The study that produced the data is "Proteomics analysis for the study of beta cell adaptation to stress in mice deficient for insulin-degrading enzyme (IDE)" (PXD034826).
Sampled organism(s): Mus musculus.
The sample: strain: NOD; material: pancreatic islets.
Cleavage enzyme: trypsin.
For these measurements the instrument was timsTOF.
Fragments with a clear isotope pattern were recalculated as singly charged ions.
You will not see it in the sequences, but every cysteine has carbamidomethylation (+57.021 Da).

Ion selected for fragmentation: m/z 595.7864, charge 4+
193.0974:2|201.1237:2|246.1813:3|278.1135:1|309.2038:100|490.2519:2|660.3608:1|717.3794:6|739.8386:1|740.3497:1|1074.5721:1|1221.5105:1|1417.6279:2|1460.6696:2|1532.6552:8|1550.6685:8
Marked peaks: b13 (1550.67), b13-H2O (1532.66), y7 (717.38), y2 (246.18), y4 (490.25), b12-H2O (1417.63), y6 (660.36)
Rank 1: ETVVEVPQVTWEDIGGLEDVK and a calcium ion in place of two protons (+37.947 Da), position not fixed by the fragments [40%]
Observed mass: 2379.116 Da